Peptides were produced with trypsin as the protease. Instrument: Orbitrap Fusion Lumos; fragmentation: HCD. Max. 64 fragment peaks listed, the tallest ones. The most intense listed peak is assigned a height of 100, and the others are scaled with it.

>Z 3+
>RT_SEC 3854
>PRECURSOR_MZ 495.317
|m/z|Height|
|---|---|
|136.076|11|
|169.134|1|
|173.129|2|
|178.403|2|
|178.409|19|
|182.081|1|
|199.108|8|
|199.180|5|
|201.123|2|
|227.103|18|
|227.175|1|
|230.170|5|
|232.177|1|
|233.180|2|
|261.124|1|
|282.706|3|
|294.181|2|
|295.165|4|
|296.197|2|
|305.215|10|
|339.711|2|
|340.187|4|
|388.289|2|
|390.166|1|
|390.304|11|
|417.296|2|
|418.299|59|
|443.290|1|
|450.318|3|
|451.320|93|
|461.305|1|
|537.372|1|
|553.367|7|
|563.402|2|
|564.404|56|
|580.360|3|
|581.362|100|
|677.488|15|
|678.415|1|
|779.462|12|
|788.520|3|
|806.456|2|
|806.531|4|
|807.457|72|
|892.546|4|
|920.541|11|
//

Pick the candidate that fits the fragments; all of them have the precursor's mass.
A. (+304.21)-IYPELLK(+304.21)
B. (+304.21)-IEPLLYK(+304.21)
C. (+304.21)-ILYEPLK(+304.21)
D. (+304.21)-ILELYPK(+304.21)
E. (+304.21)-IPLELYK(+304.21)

A, (+304.21)-IYPELLK(+304.21). In terms of matched b and y ions, the counts are 10 for A, 2 for B, 5 for C, 2 for D and 2 for E.

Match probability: 0.99
Peak assignments:
* 581.362 = b2
* 451.320 = y1
* 807.457 = b4
* 418.299 = b1
* 564.404 = y2
* 227.103 = int PE
* 677.488 = y3
* 779.462 = a4
* 920.541 = b5
* 390.304 = a1
* 136.076 = imm. Y
* 305.215 = cleaved tag
* 199.108 = int PE-CO
* 553.367 = a2
* 199.180 = int LL-CO
* 806.531 = y4
* 340.187 = int PEL
* 892.546 = a5
* 282.706 = y2 2+
* 788.520 = y4-H2O
* 390.166 = int YPE
* 261.124 = int YP
* 678.415 = b3
* 443.290 = y5-H2O 2+
* 227.175 = int LL